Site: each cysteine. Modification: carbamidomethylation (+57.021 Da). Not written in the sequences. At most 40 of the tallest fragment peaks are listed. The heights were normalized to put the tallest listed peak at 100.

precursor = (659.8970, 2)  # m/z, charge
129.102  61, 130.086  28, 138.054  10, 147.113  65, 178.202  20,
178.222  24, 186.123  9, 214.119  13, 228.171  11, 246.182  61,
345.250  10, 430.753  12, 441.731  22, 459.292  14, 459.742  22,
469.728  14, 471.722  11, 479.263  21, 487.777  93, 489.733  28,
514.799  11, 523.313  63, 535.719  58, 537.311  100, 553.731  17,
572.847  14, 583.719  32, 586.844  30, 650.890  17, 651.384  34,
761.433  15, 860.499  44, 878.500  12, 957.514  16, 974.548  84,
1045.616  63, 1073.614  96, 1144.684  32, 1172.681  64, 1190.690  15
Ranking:
* KTDRFLVNVVK (confidence 99%)
Modified residues: none
Mass error: +2.0 ppm
Explained intensity: 74%
Cleavages seen: 6 of 10
Assignments: y1 at 147.11, y2 at 246.18, y3 at 345.25, y4 at 459.29, y10 at 1190.69, b6 at 761.43, b7 at 860.50, b7^2+ at 430.75, b8 at 974.55, b8^2+ at 487.78, b9 at 1073.61, b9^2+ at 537.31, b10 at 1172.68, b10^2+ at 586.84, y1-H2O at 129.10, y1-NH3 at 130.09, y2-H2O at 228.17, b8-NH3 at 957.51, b8-NH3^2+ at 479.26, a9 at 1045.62, a10 at 1144.68, p-H2O^2+ at 650.89, p-NH3^2+ at 651.38, int VN-CO at 186.12, int VN at 214.12

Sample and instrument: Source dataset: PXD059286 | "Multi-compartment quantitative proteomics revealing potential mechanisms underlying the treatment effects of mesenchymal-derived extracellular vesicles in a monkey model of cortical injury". The sample originates from Macaca mulatta. The proteins were cleaved with trypsin. Instrument used: Orbitrap Fusion Lumos. Fragmentation used: HCD.